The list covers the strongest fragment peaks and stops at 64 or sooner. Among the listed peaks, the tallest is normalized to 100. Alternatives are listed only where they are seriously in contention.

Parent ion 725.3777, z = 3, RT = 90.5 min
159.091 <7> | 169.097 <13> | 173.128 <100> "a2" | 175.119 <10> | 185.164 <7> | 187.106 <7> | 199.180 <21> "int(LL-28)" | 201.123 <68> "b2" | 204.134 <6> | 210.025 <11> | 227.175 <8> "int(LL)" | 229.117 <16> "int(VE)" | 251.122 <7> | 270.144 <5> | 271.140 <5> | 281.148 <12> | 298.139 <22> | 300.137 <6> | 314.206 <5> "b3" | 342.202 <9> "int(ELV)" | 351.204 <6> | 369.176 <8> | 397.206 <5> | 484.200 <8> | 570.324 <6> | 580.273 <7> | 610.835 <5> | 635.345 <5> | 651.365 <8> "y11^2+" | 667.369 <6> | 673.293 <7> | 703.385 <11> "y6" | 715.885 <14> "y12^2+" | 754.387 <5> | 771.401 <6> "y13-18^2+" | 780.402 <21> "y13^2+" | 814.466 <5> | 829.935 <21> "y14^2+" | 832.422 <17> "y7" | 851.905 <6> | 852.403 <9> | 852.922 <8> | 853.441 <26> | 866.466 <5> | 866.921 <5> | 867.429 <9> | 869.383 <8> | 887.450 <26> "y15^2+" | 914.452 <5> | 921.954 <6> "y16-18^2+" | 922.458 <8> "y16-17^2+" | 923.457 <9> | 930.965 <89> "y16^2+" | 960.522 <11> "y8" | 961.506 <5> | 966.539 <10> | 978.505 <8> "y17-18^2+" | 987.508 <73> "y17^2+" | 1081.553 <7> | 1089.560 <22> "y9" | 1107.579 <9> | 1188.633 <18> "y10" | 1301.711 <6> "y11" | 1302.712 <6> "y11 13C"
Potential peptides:
* SLLSDVEELVEKENQASRK - 99%
Elemental formula: C91H156N26O35
Calculated monoisotopic mass: 2173.1226 Da
Cleavages seen: 12 of 18
Protein: Laminin subunit alpha-4 (LAMA4, Q16363)
Protein's organism: Homo sapiens
Precursor neutral mass: 2173.111 Da
Residues the ladder does not order: S1-L2, N14-K19

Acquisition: Source organism: Homo sapiens. Conditions of this sample: material: lung tissue; clinical group: adjacent non-malignant lung tissue; method: nanoLC-MS/MS, Q Exactive Plus, data-dependent, label-free. Proteolysis was carried out with trypsin. Fragmentation was carried out by HCD.